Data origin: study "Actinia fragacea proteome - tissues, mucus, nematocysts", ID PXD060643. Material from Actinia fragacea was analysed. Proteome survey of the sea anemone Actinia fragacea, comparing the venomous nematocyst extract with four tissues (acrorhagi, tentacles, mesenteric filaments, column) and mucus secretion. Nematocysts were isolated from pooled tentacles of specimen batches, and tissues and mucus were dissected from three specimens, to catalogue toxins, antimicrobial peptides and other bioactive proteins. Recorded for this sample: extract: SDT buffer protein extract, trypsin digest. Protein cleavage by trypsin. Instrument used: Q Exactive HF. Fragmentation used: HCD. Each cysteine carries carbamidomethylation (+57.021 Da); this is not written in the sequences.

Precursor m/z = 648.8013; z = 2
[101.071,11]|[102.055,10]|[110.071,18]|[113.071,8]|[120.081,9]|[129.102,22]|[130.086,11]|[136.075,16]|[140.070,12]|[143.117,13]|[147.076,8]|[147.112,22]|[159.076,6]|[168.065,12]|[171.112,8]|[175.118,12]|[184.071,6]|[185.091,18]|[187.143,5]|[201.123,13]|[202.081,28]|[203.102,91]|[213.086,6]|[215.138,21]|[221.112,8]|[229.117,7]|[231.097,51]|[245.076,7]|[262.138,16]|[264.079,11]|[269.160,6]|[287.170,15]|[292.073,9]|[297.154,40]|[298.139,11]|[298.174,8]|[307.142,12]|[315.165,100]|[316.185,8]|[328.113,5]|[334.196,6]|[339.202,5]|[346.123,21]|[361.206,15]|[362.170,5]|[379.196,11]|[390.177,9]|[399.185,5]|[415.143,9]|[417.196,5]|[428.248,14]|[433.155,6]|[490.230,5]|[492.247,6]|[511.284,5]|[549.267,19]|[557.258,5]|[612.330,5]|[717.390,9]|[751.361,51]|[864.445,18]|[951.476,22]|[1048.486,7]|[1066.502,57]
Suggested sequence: TEDSLTTGMVDK - 0.99
Chemical formula: C52H89N13O23S; Calculated monoisotopic mass: 1295.5915 Da; Mass error: -2.7 ppm; Explained intensity: 53%; Backbone bonds with an ion: 9 of 11; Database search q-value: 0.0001; Protein match: Pericentriolar material 1 protein-like isoform X1 (LOC116292407, A0A6P8HI87); Residues: 1651-1662; Specificity: one end was not made by the enzyme; Order not shown by the fragments: T1-E2
Peak annotations: 102.06 [immonium E] | 129.10 [y1-18] | 130.09 [y1-17] | 147.11 [y1] | 159.08 [int TG] | 187.14 [int LT-28] | 201.12 [int SL] | 203.10 [a2] | 213.09 [b2-18] | 215.14 [int LT] | 231.10 [b2] | 245.08 [int ED] | 262.14 [y2] | 298.17 [int LTT-18] | 316.19 [int LTT] | 328.11 [b3-18] | 346.12 [b3] | 361.21 [y3] | 415.14 [b4-18] | 417.20 [int DSLT] | 433.16 [b4] | 492.25 [y4] | 549.27 [y5] | 751.36 [y7] | 864.45 [y8] | 951.48 [y9] | 1048.49 [y10-18] | 1066.50 [y10]